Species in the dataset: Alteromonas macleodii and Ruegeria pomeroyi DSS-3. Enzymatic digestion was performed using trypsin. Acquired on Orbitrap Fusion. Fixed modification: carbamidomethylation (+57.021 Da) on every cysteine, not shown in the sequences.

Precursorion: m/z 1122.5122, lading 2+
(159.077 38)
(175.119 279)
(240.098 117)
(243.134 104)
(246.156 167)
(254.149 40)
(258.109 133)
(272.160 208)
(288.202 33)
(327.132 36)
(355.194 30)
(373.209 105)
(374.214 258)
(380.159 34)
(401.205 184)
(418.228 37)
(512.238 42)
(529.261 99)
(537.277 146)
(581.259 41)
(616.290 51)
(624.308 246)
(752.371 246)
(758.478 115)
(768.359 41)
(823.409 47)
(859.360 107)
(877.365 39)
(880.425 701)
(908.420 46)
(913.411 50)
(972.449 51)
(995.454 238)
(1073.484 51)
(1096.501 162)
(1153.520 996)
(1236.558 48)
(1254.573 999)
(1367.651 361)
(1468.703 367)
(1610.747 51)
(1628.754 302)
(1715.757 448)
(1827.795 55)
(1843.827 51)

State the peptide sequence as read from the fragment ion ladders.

The precursor ion (m/z 1122.5122, charge 2+) has a neutral mass of 2243.010 Da.

Beginning at water plus a proton (19.018), read the y ions from the C-terminus:
y1 175.119: +156.101 = R
y2 246.156: +71.037 = A
y3 374.214: +128.058 = Q
y4 537.277: +163.063 = Y
y5 624.308: +87.031 = S
y6 752.371: +128.063 = Q
y7 823.409: +71.038 = A
y8 880.425: +57.016 = G
y9 995.454: +115.029 = D
y10 1096.501: +101.047 = T
y11 1153.520: +57.019 = G
y12 1254.573: +101.053 = T
y13 1367.651: +113.078 = L/I
y14 1468.703: +101.052 = T
y16 1715.757: +247.054 = possibly C(+57.02) + S
y17 1843.827: +128.070 = Q
Whole peptide (MH+) minus the last y ion: 400.19 = an unread stretch

b series, read from the N-terminus, starting from a proton (1.007):
b2 159.077: +158.070 = possibly A + S, or G + T
b3 272.160: +113.083 = L/I
b4 401.205: +129.045 = E
b5 529.261: +128.056 = Q
b6 616.290: +87.029 = S
b8 877.365: +261.075 = possibly C(+57.02) + T, or M(+15.99) + N

From b 616.290, y 1468.703 and the neutral mass: 160.03 = C(+57.02)

Sequence with mass gaps: <gap 158.070>LEQSCTLTGTDGAQSYQAR. Mass does not tell L from I, so L stands for either.

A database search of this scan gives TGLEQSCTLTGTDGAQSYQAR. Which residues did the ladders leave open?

TG weighs 158.069, for the gap of 158.070.
Its calculated mass is 2243.012 Da, and the precursor gives 2243.010.

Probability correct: 99%
Annotation: 175.119 is y_1, 246.156 is y_2, 374.214 is y_3, 537.277 is y_4, 624.308 is y_5, 752.371 is y_6, 823.409 is y_7, 880.425 is y_8, 995.454 is y_9, 1096.501 is y_10, 1153.520 is y_11, 1254.573 is y_12, 1367.651 is y_13, 1468.703 is y_14, 1715.757 is y_16, 1843.827 is y_17, 159.077 is b_2, 272.160 is b_3, 401.205 is b_4, 529.261 is b_5, 616.290 is b_6, 877.365 is b_8, 1236.558 is y_12-H2O, 913.411 is y_17-H2O²⁺, 254.149 is b_3-H2O, 512.238 is b_5-NH3, 859.360 is b_8-H2O, 972.449 is b_9-H2O, 1073.484 is b_10-H2O, 373.209 is a_4, 240.098 is internal EQ-H2O, 243.134 is internal LE, 258.109 is internal EQ